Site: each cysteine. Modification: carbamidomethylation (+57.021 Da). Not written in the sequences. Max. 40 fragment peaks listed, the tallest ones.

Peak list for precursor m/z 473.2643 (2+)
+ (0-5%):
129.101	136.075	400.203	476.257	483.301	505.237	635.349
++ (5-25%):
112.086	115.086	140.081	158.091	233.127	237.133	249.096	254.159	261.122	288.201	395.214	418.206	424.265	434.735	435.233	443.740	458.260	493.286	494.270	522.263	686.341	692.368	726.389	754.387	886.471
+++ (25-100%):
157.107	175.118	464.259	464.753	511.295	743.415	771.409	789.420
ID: RPGLSPYR
Certainty: confident, 99%
Mods: none | Calculated mass: 944.5192 Da | Mass error: -5.4 ppm | Intensity explained: 84% | Bond coverage: 6 of 7 | Source protein: Neutral alpha-glucosidase AB (GANAB, Q14697) | Protein's organism: Homo sapiens | Precursor neutral mass: 944.514 Da | Residues whose order the peaks leave open: P6-Y7
Peaks accounted for: 464.753 p-NH3++; 789.420 y7; 175.118 y1; 464.259 p-H2O++; 743.415 a7; 157.107 y1-H2O; 511.295 b5; 771.409 b7; 692.368 y6; 395.214 y7++; 418.206 y3-NH3; 158.091 y1-NH3; 493.286 b5-H2O; 494.270 b5-NH3; 435.233 y3; 112.086 Imm-R-NH3; 522.263 y4; 233.127 internal PY-CO; 237.133 b2-NH3; 754.387 b7-NH3; 254.159 b2; 261.122 internal PY; 424.265 b4; 635.349 y5; 505.237 y4-NH3; 483.301 a5; 136.075 Imm-Y

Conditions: organism=Homo sapiens. Fragmentation was done with HCD.